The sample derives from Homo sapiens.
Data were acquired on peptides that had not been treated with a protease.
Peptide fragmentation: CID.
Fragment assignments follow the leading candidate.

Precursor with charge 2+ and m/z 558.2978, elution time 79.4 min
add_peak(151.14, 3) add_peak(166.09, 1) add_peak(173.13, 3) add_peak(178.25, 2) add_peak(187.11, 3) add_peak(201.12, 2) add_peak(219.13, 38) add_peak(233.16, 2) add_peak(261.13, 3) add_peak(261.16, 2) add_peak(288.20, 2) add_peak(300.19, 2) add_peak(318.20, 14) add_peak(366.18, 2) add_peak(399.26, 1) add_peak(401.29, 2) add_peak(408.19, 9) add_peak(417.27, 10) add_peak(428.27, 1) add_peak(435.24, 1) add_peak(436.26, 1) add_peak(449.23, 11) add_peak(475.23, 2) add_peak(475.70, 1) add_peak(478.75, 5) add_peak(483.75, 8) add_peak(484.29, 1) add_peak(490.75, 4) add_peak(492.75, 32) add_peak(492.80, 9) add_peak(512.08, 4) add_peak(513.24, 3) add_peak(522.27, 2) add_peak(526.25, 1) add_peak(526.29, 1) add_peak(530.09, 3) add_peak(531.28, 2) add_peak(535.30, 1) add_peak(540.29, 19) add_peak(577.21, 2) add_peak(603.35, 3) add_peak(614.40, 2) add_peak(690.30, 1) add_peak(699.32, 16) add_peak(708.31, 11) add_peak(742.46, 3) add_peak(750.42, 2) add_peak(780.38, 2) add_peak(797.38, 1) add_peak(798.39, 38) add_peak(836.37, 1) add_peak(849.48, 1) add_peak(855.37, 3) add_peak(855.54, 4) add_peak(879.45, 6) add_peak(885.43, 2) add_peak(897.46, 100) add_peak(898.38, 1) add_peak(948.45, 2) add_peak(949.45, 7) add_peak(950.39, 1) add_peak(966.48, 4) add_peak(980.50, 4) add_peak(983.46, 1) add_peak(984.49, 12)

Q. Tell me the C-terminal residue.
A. Leucine or isoleucine, i.e. L/I.

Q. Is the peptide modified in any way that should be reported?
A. None to report.

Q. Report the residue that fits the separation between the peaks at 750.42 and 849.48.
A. It works out to 99.06, which fits valine (V) (residue mass 99.07).

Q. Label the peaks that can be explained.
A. 219.13: y(2) +SL, 318.20: y(3) +V, 417.27: y(4) +V, 603.35: y(5) +W, 750.42: y(6) +F, 849.48: y(7) +V, 366.18: b(3) +EHV, 513.24: b(4) +F, 699.32: b(5) +W, 798.39: b(6) +V, 897.46: b(7) +V, 449.23: b(7)++, 984.49: b(8) +S, 492.75: b(8)++, 201.12: y(2)-H2O, 300.19: y(3)-H2O, 399.26: y(4)-H2O, 780.38: b(6)-H2O, 879.45: b(7)-H2O, 966.48: b(8)-H2O, 483.75: b(8)-H2O++, 187.11: int. VS

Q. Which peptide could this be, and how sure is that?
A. EHVFWVVSL (99%)
Further peaks fit a co-eluting peptide: FLIQNVLRL/2 at m/z 558.35, with 261.16: b(2), 288.20: y(2), 401.29: y(3), 614.40: y(5), 742.46: y(6), 855.54: y(7)